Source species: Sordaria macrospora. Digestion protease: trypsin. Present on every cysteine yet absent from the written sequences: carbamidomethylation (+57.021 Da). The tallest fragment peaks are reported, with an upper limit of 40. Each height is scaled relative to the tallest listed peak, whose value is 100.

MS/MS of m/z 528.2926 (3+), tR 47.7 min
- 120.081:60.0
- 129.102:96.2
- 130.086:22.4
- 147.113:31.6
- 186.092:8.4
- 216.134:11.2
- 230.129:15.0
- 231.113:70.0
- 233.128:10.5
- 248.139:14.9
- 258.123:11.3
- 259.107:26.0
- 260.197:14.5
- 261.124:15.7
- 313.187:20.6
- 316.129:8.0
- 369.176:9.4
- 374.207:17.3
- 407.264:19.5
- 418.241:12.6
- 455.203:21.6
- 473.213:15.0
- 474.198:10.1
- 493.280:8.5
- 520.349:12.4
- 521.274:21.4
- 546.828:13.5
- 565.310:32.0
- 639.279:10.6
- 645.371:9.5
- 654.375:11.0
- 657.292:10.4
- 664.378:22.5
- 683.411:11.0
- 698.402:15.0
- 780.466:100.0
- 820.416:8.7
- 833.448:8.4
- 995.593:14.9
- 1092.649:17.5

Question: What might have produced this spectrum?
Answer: QFGGTPSKPYIFLK, probability 0.99

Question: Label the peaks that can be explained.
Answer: 780.466 -> y6 | 129.102 -> y1-H2O | 120.081 -> imm(F) | 147.113 -> y1 | 259.107 -> b2-NH3 | 130.086 -> y1-NH3 | 521.274 -> internal PYIF | 313.187 -> internal PSK | 407.264 -> y3 | 1092.649 -> y9 | 374.207 -> internal PYI | 261.124 -> internal PY | 473.213 -> b5-H2O | 248.139 -> a2 | 995.593 -> y8 | 260.197 -> y2 | 546.828 -> y9^2 | 520.349 -> y4 | 258.123 -> b2-H2O | 216.134 -> internal SK | 654.375 -> y12^2 | 683.411 -> y5 | 233.128 -> internal PY-CO | 657.292 -> b7-H2O | 474.198 -> b5-NH3 | 645.371 -> y12-H2O^2 | 316.129 -> b3-NH3

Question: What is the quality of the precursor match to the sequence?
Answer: Referenced to the computed m/z of 528.2924, the error is +0.3 ppm.

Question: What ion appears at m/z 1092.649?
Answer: m/z 1092.649 is due to y9, that is, the last 9 residues (PSKPYIFLK), charge 1+.

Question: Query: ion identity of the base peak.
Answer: The peak at m/z 780.466 is the ion y6, which here means the last 6 residues (PYIFLK), charge 1+.

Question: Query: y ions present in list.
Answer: y1, y2, y3, y4, y5, y6, y8, y9 and y12.